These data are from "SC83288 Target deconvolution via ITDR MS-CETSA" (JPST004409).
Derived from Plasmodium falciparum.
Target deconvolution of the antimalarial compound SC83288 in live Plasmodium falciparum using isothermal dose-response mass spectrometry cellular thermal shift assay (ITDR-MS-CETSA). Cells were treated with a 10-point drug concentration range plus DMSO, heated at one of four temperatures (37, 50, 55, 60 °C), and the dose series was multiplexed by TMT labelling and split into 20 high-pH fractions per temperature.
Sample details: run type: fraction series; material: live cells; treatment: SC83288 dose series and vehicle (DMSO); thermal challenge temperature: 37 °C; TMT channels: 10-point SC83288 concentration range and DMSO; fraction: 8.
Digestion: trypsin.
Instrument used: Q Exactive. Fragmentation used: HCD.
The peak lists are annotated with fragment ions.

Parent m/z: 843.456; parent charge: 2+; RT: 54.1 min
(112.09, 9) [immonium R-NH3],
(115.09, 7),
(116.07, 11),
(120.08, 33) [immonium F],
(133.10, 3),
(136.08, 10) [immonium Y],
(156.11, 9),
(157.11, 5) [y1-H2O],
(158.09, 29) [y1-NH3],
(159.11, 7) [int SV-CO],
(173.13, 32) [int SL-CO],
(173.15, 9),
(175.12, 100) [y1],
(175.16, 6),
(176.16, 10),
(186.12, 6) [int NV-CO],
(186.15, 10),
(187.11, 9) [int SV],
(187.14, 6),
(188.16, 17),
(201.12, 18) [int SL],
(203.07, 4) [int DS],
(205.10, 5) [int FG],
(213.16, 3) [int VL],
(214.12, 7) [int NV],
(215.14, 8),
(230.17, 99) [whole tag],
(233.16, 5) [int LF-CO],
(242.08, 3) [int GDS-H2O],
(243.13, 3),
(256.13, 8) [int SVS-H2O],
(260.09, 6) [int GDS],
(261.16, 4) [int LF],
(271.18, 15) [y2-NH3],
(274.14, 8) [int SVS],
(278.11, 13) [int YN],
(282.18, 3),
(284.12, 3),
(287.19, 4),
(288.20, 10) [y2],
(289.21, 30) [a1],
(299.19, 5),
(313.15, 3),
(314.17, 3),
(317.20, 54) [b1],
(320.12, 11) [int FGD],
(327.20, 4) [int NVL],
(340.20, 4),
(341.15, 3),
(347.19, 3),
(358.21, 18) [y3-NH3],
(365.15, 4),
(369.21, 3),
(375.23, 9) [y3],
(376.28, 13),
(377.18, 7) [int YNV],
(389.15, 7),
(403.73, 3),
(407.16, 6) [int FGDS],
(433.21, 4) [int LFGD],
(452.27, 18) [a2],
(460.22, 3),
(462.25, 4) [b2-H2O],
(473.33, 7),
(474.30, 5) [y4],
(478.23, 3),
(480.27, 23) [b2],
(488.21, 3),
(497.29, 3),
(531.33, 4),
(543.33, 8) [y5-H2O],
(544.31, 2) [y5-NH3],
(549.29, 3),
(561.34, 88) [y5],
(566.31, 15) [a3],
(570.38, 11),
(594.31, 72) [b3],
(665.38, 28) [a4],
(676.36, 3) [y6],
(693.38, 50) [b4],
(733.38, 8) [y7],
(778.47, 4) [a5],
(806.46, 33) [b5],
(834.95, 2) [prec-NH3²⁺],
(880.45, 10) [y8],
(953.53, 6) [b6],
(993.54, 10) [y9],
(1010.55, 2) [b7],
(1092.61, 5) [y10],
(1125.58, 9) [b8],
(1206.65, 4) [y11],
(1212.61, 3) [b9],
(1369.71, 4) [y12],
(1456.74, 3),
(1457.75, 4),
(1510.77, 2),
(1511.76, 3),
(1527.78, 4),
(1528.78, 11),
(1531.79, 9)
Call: [+229.1629]-SYNVLFGDSVSLR, probability 0.99
Modified residues: a TMT 6/10/11-plex tag on the N-terminus
Matched intensity: 81%
Cleavages seen: 12 of 12
From protein: 2-Cys peroxiredoxin (tpx1, Q9N699)
Location: 113-125
Taxon: Plasmodium falciparum
Residues the ladder does not order: none